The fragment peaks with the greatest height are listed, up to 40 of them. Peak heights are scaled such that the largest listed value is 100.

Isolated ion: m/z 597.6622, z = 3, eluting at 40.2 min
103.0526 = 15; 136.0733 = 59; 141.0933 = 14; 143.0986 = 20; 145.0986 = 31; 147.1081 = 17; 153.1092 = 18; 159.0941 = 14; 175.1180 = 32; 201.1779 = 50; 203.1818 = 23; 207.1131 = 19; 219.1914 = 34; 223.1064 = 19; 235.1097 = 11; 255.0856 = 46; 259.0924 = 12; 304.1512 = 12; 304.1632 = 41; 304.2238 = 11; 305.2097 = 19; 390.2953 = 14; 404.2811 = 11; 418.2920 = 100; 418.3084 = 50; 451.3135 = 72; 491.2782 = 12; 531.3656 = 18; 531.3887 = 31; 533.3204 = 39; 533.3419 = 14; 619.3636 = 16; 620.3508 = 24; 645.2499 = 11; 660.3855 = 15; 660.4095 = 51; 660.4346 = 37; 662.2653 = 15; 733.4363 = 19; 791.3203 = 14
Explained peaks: 390.2953 (a1+) | 418.2920 (b1+) | 451.3135 (y1+) | 531.3887 (b2+) | 660.4346 (b3+)
First choice: [iTRAQ8plex]-LLEMTADDFK[iTRAQ8plex] (high)
Modifications: an iTRAQ 8-plex tag on the N-terminus and an iTRAQ 8-plex tag on K10
Monoisotopic mass: 1789.9745 Da
Bonds covered: 4 of 9
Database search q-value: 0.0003
Measured neutral mass: 1789.965 Da

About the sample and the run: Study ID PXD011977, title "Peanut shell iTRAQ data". Material from Arachis hypogaea was analysed. Sample conditions: run type: fraction series; material: shell; extract: high-pH reversed-phase peptide fraction; itraq channels: mixed treatment conditions. Peptides were produced with trypsin as the protease. The instrument was TripleTOF 5600.